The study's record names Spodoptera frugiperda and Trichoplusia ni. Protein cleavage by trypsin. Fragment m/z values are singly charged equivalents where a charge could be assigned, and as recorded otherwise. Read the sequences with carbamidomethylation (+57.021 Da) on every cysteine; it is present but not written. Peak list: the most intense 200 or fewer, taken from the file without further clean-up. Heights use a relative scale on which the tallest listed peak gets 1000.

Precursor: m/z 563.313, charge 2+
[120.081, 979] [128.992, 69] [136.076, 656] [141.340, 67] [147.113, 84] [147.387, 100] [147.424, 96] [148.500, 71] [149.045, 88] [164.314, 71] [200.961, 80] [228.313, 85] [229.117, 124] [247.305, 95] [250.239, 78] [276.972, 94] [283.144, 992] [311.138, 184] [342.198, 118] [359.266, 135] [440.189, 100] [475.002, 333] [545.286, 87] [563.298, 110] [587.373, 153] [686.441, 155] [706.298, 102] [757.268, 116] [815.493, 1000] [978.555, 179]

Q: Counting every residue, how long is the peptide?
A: 9 residues.

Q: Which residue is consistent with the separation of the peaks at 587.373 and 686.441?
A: A difference of 99.068 is observed; it matches valine (V), residue mass 99.068.

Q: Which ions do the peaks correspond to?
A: 147.11 = y1 +K; 359.27 = y3 +LV; 587.37 = y5 +LD; 686.44 = y6 +V; 815.49 = y7 +E; 978.56 = y8 +Y; 311.14 = b2 +FY; 440.19 = b3 +E; 283.14 = a2; 229.12 = internal-EV; 120.08 = immonium F; 136.08 = immonium Y

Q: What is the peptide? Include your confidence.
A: FYEVLDLVK (almost certain, 99%)

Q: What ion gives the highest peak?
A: Assignment for m/z 815.493: y7, i.e. the last 7 residues (EVLDLVK), charge 1+.

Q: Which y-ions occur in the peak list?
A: y1, y3, y5, y6, y7 and y8.